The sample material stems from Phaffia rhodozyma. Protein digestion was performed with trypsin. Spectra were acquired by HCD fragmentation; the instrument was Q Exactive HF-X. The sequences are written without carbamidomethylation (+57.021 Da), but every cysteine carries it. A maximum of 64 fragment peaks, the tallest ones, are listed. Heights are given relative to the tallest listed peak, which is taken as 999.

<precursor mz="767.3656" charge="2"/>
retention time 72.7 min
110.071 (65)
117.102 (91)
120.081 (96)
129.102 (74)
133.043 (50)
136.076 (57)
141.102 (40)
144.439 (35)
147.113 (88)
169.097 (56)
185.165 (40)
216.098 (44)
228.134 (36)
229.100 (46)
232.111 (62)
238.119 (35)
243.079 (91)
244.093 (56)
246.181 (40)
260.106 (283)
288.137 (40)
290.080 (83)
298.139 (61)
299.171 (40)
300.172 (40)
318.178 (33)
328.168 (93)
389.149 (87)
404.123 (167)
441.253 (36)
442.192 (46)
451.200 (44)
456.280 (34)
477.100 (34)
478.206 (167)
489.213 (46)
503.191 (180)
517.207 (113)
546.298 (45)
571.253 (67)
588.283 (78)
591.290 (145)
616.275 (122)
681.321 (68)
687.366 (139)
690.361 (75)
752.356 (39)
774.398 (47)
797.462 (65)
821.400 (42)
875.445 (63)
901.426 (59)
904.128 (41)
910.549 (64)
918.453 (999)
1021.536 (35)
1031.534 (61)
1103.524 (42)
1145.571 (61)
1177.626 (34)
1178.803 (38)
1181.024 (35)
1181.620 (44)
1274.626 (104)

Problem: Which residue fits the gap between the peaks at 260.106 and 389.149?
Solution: The spacing of 129.043 matches glutamate (E), whose residue mass is 129.043.

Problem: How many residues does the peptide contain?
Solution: Peptide length = 13 residues.

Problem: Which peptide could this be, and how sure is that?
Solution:
1. VCENIPMVLCGNK [firm, 99%]

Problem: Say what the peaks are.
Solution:
y1-H2O	129.102
Imm-C(cam)	133.043
y1	147.113
int. EN-CO	216.098
int. NI	228.134
int. PM	229.100
a2	232.111
int. EN	244.093
b2	260.106
int. CE	290.080
y3	318.178
int. PMV	328.168
b3	389.149
int. CEN	404.123
int. IPMV	441.253
y4	478.206
b4	503.191
int. CENI	517.207
a5	588.283
y5	591.290
b5	616.275
y6	690.361
y7	821.400
y8-NH3	901.426
y8	918.453
y9	1031.534
y10	1145.571
y11	1274.626

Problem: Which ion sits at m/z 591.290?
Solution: m/z 591.290, ion y5, the last 5 residues (LCGNK), charge 1+.